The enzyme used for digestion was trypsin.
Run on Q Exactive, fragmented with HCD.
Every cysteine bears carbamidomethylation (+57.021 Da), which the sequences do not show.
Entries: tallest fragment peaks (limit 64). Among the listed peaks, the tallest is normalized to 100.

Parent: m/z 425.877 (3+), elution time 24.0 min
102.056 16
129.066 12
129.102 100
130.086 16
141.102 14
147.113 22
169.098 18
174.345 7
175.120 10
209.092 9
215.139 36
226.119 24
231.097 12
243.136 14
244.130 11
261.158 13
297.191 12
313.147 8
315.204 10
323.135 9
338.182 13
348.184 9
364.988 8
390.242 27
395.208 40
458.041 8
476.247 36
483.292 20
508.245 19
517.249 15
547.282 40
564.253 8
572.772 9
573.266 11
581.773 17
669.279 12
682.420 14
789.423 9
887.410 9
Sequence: IEEDNKAGASNK
Posterior probability: 99%
Bond coverage: 8 of 11; Precursor neutral mass: 1274.609 Da
Annotated peaks:
m/z 102.06: Imm-E
m/z 129.07: internal-AG
m/z 129.10: y1-H2O
m/z 130.09: y1-NH3
m/z 147.11: y1
m/z 215.14: a2
m/z 243.14: b2
m/z 244.13: y2-NH3
m/z 261.16: y2
m/z 348.18: y3
m/z 395.21: y8++
m/z 476.25: y5
m/z 508.25: b10++
m/z 517.25: y10++
m/z 547.28: y6
m/z 572.77: y11-H2O++
m/z 573.27: y11-NH3++
m/z 581.77: y11++
m/z 789.42: y8
m/z 887.41: y9-NH3